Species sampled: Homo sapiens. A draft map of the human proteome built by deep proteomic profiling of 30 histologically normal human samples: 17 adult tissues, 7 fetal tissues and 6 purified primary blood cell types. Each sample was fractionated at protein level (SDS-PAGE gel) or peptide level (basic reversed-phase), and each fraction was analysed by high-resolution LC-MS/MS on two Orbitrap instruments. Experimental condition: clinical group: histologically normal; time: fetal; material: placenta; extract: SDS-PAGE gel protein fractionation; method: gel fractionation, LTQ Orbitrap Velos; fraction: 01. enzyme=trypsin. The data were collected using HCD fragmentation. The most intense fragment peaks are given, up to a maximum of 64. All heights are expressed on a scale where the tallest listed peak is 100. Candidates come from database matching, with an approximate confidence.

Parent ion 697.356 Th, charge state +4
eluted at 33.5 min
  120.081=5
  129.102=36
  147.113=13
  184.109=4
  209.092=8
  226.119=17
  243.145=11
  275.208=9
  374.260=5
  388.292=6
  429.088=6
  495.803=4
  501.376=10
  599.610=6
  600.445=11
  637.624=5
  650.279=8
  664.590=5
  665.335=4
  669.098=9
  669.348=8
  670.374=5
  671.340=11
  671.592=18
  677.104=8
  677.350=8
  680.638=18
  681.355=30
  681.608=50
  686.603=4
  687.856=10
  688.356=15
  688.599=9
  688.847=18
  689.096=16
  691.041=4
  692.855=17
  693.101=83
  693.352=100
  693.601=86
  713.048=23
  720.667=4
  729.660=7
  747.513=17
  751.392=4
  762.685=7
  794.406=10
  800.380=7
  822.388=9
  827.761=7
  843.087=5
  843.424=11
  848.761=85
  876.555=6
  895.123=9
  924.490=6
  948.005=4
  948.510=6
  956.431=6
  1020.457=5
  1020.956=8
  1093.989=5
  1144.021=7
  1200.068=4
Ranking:
1) NKYEDEINKRTEM(+15.99)ENEFVLIKK (very high, 99%)
PTMs: oxidation on M13
Formula: C121H196N32O41S
Calculated mass: 2785.3956 Da
Bond coverage: 13 of 21
Organism: Homo sapiens
Order taken from the database: N1-K2, E6-I7, N8-E14
Annotation:
y1	147.113
y2	275.208
y3	388.292
y4	501.376
y5	600.445
y6	747.513
y6 2+	374.260
y7	876.555
y8 2+	495.803
y15 2+	948.005
y17 3+	713.048
y18 3+	751.392
y19 3+	794.406
y20 3+	848.761
b2	243.145
b5	650.279
b14 3+	599.610
b15 3+	637.624
b16 2+	1020.457
b16 3+	680.638
b17 2+	1093.989
b17 3+	729.660
b18 3+	762.685
b19 2+	1200.068
b19 3+	800.380
y1-H2O	129.102
b2-NH3	226.119
prec-CH4SO 4+	681.355
prec-H2O 4+	692.855
prec-NH3 4+	693.101
imm(F)	120.081
prec-CH4SO 4+ M+1	681.608
prec-NH3 4+ M+1	693.352
prec-NH3 4+ M+2	693.601
y15 2+ M+1	948.510
b16 2+ M+1	1020.956